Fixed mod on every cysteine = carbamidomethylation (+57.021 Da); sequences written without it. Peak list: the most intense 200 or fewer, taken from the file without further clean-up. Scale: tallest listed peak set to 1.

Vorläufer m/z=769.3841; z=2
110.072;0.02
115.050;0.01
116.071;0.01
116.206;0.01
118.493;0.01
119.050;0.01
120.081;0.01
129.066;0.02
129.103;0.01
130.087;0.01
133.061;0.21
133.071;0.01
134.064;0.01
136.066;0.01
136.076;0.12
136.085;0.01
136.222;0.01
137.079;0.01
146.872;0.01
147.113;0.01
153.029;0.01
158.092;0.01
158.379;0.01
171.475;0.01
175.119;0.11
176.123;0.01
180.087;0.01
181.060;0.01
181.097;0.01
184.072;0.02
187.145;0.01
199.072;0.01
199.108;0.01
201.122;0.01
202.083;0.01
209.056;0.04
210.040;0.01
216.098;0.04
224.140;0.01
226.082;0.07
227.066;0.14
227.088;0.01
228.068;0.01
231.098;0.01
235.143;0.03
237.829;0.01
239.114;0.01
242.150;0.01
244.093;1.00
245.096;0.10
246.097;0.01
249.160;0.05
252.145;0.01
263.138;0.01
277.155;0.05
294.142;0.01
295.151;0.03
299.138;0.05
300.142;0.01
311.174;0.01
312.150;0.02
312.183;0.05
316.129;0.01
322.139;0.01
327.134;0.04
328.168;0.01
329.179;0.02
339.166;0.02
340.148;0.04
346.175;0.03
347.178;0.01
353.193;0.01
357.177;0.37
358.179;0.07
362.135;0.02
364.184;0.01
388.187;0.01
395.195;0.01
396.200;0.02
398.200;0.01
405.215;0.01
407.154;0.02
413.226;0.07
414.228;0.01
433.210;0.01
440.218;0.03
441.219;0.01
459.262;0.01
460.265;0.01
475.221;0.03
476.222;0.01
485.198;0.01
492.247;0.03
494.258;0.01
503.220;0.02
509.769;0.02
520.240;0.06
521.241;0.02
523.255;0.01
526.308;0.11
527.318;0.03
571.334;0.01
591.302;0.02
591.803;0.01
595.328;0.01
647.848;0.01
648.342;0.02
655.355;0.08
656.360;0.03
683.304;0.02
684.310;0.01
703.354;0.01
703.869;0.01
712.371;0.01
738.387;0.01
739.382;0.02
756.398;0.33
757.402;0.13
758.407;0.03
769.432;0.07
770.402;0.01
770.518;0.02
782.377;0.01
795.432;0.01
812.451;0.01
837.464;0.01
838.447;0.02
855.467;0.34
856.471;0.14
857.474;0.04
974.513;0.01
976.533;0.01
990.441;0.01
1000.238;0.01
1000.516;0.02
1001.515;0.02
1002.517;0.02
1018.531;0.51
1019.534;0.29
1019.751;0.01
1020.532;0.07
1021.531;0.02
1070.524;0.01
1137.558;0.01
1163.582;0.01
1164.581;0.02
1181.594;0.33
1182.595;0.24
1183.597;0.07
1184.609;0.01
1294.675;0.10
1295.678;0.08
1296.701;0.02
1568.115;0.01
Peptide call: DQLYYVTELTHR
P(correct): 99%
Formula: C69H104N18O22
Precursor error: -2.3 ppm
Matched intensity: 86%
Backbone bonds with an ion: 9 of 11
Identified fragments: 244.093 b2, 1018.531 y8, 357.177 b3, 855.467 y7, 1181.594 y9, 756.398 y6, 1019.534 y8 isotope, 1182.595 y9 isotope, 856.471 y7 isotope, 227.066 b2-NH3, 757.402 y6 isotope, 136.076 immonium Y, 175.119 y1, 526.308 y4, 1294.675 y10, 245.096 b2 isotope, 655.355 y5, 1295.678 y10 isotope, 1183.597 y9 2nd isotope, 226.082 b2-H2O, 358.179 b3 isotope, 413.226 y3, 1020.532 y8 2nd isotope, 520.240 b4, 277.155 internal-LY, 249.160 internal-LY-CO, 299.138 internal-YY-CO, 340.148 b3-NH3, 216.098 a2, 857.474 y7 2nd isotope, 327.134 internal-YY, 235.143 internal-YV-CO, 656.360 y5 isotope, 440.218 internal-LYY, 346.175 internal-YVT-H2O, 492.247 a4, 758.407 y6 2nd isotope, 295.151 y2-NH3, 591.302 y9 2+, 396.200 y3-NH3, 683.304 b5, 1001.515 y8-H2O isotope, 509.769 y8 2+, 110.072 immonium H, 838.447 y7-NH3, 521.241 b4 isotope, 329.179 a3, 1000.516 y8-H2O, 1021.531 y8 3rd isotope, 339.166 b3-H2O, 1002.517 y8-H2O 2nd isotope, 738.387 y6-H2O, 347.178 internal-YVT-H2O isotope, 1184.609 y9 3rd isotope, 239.114 internal-TH, 158.092 y1-NH3, 405.215 internal-QLY, 300.142 internal-YY-CO isotope, 703.354 y11-NH3 2+, 782.377 b6, 591.803 y9 2+ isotope, 263.138 internal-YV, 837.464 y7-H2O, 414.228 y3 isotope, 228.068 b2-NH3 isotope, 1163.582 y9-H2O, 242.150 internal-QL, 246.097 b2 2nd isotope, 647.848 y10 2+, 137.079 immonium Y isotope, 684.310 b5 isotope, 227.088 b2-H2O isotope, 441.219 internal-LYY isotope, 364.184 internal-YVT, 231.098 internal-TE, 201.122 internal-VT, 176.123 y1 isotope

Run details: The sample was sourced from Homo sapiens. Tandem mass spectra were obtained by HCD.